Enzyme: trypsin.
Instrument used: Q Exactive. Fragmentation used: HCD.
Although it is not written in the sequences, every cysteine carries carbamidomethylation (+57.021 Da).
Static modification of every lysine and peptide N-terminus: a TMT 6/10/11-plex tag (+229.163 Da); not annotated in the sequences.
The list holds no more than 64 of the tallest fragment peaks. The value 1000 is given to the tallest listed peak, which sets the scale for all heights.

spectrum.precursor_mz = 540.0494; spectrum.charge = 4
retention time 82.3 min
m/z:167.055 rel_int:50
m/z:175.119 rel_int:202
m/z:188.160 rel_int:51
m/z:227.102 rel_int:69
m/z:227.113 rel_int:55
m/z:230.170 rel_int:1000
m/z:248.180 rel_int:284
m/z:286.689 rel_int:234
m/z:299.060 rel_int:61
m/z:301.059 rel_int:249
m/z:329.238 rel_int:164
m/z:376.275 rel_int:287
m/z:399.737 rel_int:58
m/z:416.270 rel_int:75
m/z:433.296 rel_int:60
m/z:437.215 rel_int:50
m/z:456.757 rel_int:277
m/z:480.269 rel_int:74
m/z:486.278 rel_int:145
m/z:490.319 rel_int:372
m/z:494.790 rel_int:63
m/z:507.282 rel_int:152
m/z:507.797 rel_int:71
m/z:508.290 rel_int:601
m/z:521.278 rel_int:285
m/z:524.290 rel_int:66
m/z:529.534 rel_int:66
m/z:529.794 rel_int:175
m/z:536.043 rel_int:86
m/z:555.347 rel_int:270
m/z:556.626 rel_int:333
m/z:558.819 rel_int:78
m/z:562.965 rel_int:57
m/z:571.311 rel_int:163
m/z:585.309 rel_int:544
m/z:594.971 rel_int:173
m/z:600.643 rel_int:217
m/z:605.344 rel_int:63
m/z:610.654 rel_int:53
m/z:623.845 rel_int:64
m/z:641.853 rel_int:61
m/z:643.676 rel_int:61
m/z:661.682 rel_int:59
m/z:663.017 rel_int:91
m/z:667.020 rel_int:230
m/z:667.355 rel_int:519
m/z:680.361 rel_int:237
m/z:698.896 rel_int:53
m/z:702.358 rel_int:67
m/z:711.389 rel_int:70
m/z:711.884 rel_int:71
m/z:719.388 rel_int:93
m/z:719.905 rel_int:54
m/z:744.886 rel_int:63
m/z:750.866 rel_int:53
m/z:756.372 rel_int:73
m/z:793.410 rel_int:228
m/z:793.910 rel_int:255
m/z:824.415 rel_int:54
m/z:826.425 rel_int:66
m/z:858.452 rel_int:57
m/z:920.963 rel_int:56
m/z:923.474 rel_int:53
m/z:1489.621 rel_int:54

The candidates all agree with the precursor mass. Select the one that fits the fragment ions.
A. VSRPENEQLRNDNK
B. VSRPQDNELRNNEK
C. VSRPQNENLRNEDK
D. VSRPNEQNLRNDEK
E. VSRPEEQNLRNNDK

Answer: A
Ion matches (b and y): 20 for A, 7 for B, 7 for C, 7 for D and 15 for E.

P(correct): 99%
Identified fragments:
mz,ion
227.10,internal PE
230.17,whole tag
286.69,b3 2+
329.24,b1
376.28,y1
399.74,b5 2+
416.27,b2
456.76,b6 2+
480.27,b10 3+
486.28,y6-NH3 2+
490.32,y2
494.79,y6 2+
521.28,b7 2+
555.35,b3-NH3
556.63,b12 3+
558.82,y7 2+
585.31,b8 2+
605.34,y3
641.85,b9 2+
680.36,y9 2+
702.36,y4-NH3
711.39,b10-NH3 2+
719.39,y4
719.91,b10 2+
744.89,y10 2+
793.41,y11 2+
793.91,y11 2+ isotope